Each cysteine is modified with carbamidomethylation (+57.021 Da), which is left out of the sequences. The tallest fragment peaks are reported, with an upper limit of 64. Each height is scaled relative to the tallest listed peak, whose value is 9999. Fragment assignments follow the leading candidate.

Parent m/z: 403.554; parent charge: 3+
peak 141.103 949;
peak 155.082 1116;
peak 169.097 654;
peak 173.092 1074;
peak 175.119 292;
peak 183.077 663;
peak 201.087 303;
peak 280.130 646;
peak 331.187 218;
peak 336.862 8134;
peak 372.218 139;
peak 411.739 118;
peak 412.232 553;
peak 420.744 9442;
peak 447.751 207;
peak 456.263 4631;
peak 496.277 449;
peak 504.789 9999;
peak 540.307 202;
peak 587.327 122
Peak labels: int. AP-CO (141.103); int. AP (169.097); a2 (173.092); y1 (175.119); b2-H2O (183.077); b2 (201.087); b3-H2O (280.130); y9^3 (336.862); y6^2 (372.218); y7-NH3^2 (412.232); y7^2 (420.744); y8-NH3^2 (447.751); y8^2 (456.263); y9-NH3^2 (496.277); y9^2 (504.789); y10^2 (540.307); y5 (587.327)
Best match: EAPAPRGNLQR
Est. probability: 0.99
Mods: none; Chemical formula: C50H85N19O16; Theoretical neutral mass: 1207.6422 Da; Measured neutral mass: 1207.640 Da

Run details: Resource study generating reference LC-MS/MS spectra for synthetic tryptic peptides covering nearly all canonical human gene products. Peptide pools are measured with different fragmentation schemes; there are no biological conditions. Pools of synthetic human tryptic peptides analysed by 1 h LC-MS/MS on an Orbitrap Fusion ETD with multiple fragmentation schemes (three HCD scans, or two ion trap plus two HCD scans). Sample conditions: run type: standard. Fragmentation method: HCD. Origin: chemical peptide synthesis.